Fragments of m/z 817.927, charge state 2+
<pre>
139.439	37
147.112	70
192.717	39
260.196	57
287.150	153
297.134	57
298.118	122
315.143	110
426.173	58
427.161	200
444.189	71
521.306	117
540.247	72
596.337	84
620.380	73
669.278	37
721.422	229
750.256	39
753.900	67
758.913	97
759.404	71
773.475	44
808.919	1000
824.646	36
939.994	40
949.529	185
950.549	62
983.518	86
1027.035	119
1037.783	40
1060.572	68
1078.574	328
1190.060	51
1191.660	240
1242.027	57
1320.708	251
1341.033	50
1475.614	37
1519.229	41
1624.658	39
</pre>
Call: QWELEK(succ)TVNFIK (confidence 99%)
Chemical formula: C76H115N17O23 | Theoretical neutral mass: 1633.8352 Da | Cleavages seen: 10 of 11 | Protein match: Glycerol-3-phosphate dehydrogenase, mitochondrial (GUT2, P32191) | Residues the ladder does not order: N9-F10
Fragment ions:
808.919: parent-H2O++
1078.574: y8
1320.708: y10
1191.660: y9
721.422: y6
427.161: b3-NH3
949.529: y7
287.150: a2
298.118: b2-NH3
521.306: y4
315.143: b2
596.337: y9++
620.380: y5
540.247: b4-NH3
444.189: b3
147.112: y1
1060.572: y8-H2O
753.900: y11++
426.173: b3-H2O
260.196: y2
297.134: b2-H2O
669.278: b5-NH3

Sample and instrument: The sample was prepared from Saccharomyces cerevisiae. The study maps lysine succinylation of proteins in purified mitochondria of Saccharomyces cerevisiae. Mitoplasts from wild type and an LSC1 deletion strain (succinyl-CoA ligase subunit) were analysed in biological triplicates, with anti-succinyllysine enrichment and a protein background aliquot. Sample details: material: mitochondria (mitoplasts); genotype: wild type; extract: anti-succinyllysine enrichment. Digestion enzyme: trypsin. Spectra were recorded on LTQ Orbitrap Elite using HCD fragmentation.